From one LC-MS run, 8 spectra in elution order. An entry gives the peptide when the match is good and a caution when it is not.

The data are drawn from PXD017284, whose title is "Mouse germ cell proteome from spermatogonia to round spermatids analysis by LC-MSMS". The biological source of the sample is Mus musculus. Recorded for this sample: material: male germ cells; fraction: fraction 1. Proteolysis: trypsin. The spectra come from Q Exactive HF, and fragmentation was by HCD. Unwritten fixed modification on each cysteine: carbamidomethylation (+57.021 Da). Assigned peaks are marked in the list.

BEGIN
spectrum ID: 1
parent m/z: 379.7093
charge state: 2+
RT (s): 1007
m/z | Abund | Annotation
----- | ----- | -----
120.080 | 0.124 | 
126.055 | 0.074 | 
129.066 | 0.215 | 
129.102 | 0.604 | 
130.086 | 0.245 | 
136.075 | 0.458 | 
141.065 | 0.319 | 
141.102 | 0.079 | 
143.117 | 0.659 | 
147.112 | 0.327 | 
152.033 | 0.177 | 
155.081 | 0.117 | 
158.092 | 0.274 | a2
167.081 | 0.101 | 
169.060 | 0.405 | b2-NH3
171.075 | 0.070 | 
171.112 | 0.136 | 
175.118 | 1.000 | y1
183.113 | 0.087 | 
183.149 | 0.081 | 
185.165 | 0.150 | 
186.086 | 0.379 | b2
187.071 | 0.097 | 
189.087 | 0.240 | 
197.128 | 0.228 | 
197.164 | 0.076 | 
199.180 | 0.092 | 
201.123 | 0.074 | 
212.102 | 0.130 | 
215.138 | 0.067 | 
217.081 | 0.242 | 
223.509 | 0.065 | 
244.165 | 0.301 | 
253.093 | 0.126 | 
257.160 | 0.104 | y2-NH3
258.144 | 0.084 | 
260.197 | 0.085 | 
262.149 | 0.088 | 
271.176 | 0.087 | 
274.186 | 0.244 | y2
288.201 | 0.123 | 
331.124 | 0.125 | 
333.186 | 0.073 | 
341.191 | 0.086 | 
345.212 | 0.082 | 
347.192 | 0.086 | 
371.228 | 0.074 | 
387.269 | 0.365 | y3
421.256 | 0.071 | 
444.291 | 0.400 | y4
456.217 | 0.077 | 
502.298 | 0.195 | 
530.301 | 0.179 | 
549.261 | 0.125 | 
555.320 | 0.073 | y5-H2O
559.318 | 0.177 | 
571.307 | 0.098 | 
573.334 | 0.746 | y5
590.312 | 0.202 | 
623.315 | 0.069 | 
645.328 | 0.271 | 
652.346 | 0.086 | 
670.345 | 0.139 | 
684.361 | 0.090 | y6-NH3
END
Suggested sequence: GQEGLVR
How sure: leaning
Other possibilities: ANADVIR (doubtful)
The evidence is split between these peptides.
Measured neutral mass: 757.404 Da

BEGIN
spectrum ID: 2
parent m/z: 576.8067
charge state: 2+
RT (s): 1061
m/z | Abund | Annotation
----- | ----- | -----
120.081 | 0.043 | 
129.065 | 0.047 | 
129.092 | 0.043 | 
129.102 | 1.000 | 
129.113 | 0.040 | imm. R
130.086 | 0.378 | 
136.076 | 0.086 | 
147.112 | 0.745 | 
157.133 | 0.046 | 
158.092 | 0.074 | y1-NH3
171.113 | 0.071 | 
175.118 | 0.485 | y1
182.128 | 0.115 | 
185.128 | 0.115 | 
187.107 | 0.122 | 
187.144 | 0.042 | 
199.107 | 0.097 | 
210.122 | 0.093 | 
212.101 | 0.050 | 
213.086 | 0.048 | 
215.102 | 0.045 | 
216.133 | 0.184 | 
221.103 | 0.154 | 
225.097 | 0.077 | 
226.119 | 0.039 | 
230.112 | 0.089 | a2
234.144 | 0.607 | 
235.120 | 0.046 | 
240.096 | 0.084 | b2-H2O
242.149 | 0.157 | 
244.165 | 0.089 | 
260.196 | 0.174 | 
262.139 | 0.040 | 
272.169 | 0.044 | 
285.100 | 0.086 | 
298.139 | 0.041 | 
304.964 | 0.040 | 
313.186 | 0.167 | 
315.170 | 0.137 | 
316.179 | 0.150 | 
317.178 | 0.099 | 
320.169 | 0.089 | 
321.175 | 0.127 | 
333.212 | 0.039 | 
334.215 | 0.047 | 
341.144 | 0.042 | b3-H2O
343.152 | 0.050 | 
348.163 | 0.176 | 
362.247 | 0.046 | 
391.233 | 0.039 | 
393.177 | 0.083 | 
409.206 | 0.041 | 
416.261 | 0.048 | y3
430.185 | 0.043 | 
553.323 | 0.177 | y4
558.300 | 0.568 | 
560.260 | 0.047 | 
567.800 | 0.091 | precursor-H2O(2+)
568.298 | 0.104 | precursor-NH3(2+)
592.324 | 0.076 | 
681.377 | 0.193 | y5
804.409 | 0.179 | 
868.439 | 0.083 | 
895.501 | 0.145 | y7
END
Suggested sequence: QETIQHQLR
How sure: confident
Molecular formula: C48H81N17O16; Theoretical neutral mass: 1151.6047 Da; Bonds covered: 5 of 8; Species: Mus musculus; Measured neutral mass: 1151.599 Da

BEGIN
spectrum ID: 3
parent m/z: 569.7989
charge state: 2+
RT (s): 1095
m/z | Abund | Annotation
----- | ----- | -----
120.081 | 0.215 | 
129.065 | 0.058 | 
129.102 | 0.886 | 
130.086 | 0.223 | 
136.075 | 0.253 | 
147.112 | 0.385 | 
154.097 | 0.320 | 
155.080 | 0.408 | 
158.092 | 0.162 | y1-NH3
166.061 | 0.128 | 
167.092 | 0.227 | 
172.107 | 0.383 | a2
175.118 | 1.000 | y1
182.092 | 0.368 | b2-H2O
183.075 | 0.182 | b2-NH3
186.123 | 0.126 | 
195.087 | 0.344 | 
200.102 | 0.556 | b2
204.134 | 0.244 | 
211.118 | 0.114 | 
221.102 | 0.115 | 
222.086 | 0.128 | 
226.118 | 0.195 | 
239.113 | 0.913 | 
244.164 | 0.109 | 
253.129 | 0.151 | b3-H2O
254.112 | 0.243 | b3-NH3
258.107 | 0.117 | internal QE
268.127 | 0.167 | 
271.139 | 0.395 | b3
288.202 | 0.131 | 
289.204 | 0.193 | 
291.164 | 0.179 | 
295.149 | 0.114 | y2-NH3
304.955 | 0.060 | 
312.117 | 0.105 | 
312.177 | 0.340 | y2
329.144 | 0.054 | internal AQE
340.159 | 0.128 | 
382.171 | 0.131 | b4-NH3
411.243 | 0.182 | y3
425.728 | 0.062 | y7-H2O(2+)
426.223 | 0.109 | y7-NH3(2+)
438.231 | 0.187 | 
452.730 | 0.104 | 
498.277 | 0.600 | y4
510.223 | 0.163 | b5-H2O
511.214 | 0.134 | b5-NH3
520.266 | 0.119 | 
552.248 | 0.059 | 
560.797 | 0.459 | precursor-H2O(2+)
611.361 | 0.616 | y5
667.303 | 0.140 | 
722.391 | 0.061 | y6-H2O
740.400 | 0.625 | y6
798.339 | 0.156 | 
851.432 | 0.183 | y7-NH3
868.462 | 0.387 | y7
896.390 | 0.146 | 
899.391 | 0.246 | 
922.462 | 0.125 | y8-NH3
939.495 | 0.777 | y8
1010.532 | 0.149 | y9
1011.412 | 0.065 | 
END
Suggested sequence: QAAQELSVHR
How sure: confident
Molecular formula: C47H79N17O16; Theoretical neutral mass: 1137.5891 Da; Bonds covered: 9 of 9; Species: Mus musculus; Measured neutral mass: 1137.583 Da
Likely interfering peptide: THTMGGDFSGK/2 at m/z 569.25, with y1 147.112, y2 204.134, b2 239.113, y3 291.164, b3 340.159, y4 438.231, y7 667.303, y8 798.339, y9 899.391

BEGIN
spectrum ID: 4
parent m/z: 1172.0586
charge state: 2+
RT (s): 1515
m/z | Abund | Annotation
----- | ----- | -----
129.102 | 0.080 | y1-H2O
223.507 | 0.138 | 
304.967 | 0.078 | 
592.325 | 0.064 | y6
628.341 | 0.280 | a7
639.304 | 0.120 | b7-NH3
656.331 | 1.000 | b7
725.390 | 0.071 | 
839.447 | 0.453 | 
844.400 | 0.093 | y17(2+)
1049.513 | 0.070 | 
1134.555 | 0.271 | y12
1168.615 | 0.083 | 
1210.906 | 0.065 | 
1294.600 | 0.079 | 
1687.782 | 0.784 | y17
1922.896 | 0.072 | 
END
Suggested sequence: KGEQGGVPPQACPSTAGETTSGVK
How sure: tentative
Measured neutral mass: 2342.103 Da

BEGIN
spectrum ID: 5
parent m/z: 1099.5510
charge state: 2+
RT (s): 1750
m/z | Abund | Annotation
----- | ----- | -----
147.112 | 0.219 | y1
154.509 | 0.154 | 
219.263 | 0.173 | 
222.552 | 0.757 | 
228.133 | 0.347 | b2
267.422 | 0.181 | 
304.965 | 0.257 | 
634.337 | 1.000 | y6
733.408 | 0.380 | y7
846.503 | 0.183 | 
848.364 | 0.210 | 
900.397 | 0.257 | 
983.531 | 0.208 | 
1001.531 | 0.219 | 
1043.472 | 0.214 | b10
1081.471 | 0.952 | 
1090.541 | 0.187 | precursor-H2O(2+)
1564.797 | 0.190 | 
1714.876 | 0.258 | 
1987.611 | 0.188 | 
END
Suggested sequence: VQQENSGKGDTAHIVGSELTK
How sure: fairly confident
Molecular formula: C91H152N28O35; Theoretical neutral mass: 2197.0975 Da; Bonds covered: 5 of 20; Species: Mus musculus; Measured neutral mass: 2197.087 Da

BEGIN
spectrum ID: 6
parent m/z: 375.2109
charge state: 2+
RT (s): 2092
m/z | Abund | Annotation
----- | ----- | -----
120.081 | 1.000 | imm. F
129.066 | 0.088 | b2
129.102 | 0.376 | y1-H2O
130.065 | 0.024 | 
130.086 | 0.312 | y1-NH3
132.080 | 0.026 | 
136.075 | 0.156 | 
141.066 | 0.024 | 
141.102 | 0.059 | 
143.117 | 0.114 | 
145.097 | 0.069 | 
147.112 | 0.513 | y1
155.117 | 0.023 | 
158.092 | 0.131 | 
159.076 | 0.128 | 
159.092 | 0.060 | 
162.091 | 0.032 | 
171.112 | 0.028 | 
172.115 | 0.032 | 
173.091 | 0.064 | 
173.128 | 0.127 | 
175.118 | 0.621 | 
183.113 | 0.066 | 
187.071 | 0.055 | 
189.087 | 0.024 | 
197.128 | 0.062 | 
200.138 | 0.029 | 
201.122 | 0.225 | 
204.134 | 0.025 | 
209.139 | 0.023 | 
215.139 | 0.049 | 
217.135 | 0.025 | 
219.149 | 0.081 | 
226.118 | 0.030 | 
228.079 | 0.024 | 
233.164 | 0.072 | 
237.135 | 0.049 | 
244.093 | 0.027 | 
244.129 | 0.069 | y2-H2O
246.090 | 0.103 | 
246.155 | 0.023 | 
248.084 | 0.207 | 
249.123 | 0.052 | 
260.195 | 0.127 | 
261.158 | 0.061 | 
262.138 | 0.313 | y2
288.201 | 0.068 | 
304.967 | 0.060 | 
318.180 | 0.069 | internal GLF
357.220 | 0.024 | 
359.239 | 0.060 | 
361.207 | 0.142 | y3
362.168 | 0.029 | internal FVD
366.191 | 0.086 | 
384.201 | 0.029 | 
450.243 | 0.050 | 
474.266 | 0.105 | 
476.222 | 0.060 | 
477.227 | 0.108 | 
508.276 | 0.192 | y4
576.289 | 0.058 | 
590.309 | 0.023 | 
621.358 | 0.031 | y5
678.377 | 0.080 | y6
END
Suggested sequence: AGLFVDK
How sure: confident
Molecular formula: C35H56N8O10; Theoretical neutral mass: 748.4119 Da; Bonds covered: 6 of 6; Species: Mus musculus; Measured neutral mass: 748.407 Da

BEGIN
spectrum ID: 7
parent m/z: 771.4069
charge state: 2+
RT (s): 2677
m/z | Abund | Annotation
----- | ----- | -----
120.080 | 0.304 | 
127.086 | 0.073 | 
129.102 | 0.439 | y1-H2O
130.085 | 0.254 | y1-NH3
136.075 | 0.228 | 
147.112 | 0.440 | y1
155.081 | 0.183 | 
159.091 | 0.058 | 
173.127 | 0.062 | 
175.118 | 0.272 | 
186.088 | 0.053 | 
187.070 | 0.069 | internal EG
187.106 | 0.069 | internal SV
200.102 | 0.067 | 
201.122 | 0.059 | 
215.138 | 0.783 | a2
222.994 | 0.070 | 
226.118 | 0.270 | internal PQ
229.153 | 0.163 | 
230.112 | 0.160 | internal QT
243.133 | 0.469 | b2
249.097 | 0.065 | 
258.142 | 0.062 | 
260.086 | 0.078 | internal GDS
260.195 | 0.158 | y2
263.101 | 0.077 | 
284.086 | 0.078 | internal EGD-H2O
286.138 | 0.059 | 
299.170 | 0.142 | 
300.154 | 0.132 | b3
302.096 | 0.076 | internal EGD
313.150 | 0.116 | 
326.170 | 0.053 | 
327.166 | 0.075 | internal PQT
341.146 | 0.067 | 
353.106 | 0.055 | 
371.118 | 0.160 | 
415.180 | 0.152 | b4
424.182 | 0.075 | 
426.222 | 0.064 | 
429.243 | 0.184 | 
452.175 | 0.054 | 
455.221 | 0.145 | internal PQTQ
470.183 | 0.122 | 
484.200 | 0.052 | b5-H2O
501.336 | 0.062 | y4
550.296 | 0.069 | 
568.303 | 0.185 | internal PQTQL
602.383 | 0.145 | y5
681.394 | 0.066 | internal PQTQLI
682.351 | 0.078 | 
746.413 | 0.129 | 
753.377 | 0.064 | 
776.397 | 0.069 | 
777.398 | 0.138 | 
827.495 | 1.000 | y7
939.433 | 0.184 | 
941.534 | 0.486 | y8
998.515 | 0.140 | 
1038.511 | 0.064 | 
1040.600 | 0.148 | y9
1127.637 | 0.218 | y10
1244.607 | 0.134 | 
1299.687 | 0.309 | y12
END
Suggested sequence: LEGDSVNPQTQLIK
How sure: confident
Molecular formula: C66H112N18O24; Theoretical neutral mass: 1540.8097 Da; Bonds covered: 10 of 13; Species: Mus musculus; Measured neutral mass: 1540.799 Da

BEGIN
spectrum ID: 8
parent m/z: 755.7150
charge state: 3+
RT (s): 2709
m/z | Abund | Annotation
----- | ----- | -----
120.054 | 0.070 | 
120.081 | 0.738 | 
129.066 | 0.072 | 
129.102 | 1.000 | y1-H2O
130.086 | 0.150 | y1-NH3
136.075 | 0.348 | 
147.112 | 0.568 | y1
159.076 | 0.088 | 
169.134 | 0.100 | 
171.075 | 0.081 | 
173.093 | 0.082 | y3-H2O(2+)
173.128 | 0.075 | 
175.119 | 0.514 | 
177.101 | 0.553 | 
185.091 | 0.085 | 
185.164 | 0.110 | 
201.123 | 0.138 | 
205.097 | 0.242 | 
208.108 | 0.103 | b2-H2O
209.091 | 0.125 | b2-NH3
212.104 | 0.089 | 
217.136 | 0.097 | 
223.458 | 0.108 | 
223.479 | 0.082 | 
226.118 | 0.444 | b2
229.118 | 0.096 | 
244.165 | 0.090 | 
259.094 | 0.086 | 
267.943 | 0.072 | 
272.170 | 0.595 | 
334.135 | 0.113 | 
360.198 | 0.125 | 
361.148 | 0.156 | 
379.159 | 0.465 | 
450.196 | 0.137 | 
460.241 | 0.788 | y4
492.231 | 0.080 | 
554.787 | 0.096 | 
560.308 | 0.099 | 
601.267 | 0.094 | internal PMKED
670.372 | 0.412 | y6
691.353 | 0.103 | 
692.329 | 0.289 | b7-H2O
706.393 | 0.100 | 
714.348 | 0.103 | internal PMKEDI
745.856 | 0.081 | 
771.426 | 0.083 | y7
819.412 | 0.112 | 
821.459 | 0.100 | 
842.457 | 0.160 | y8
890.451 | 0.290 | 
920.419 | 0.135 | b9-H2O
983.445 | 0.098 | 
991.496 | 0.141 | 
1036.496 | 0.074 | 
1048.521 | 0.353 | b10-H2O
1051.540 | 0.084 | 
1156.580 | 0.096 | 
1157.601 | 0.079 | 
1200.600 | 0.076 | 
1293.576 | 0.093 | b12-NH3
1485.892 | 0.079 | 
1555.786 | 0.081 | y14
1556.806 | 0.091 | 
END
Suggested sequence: QPSTAPQPMKEDIATPLPSEK
How sure: fairly confident
Molecular formula: C98H161N25O34S; Theoretical neutral mass: 2264.1358 Da; Bonds covered: 7 of 20; Species: Mus musculus; Measured neutral mass: 2264.123 Da